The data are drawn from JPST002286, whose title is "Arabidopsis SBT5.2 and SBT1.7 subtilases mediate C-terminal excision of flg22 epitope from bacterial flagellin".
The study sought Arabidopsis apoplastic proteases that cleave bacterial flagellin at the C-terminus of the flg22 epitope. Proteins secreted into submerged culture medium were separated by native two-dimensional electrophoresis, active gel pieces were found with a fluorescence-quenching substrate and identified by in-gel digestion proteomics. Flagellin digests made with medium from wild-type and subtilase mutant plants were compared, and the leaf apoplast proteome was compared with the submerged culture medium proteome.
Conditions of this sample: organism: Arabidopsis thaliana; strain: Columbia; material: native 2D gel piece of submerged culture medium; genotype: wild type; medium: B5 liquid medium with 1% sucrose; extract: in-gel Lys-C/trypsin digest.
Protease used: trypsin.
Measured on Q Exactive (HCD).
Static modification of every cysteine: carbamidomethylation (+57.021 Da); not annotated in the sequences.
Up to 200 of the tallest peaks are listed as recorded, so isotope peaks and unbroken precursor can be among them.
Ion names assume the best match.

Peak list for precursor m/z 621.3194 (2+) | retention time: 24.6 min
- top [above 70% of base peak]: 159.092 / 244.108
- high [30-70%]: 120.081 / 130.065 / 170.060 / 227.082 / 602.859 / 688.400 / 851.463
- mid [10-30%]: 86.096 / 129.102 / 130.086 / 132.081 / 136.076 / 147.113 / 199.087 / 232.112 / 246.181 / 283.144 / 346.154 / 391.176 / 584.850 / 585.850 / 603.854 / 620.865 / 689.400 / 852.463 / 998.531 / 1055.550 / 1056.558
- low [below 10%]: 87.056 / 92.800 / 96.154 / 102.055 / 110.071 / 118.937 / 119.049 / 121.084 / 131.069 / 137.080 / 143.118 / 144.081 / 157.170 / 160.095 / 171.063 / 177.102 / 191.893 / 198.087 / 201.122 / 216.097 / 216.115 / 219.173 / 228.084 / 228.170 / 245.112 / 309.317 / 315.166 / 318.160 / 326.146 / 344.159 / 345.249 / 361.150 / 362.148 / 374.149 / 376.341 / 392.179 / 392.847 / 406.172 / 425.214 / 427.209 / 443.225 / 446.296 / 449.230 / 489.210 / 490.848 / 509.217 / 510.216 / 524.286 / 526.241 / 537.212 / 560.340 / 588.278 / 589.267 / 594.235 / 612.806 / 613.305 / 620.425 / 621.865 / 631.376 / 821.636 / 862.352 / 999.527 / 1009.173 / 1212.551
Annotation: 147.113: y1+, 246.181: y2+, 345.249: y3+, 446.296: y4+, 560.340: y5+, 631.376: y6+, 688.400: y7+, 851.463: y8+, 998.531: y9+, 1055.550: y10+, 244.108: b2+, 391.176: b3+, 129.102: y1-H2O+, 130.086: y1-NH3+, 228.170: y2-H2O+, 216.115: a2+, 612.806: parent-NH3++, 198.087: NT-H2O internal, 201.122: TV internal, 216.097: NT internal, 315.166: NTV internal, 344.159: GANT internal, 406.172: YGAN internal, 87.056: imm(N), 120.081: imm(F), 136.076: imm(Y), 159.092: imm(W), 121.084: imm(F) isotope, 137.080: imm(Y) isotope, 160.095: imm(W) isotope, 245.112: b2+ isotope, 392.179: b3+ isotope, 613.305: parent-NH3++ isotope, 689.400: y7+ isotope, 852.463: y8+ isotope, 999.527: y9+ isotope, 1056.558: y10+ isotope
Best candidate: WGFYGANTVVK (confidence 99%)
Calculated mass: 1240.6241 Da
Error: +0.2 ppm
Share of listed intensity explained: 57%
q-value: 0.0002
Neutral mass: 1240.624 Da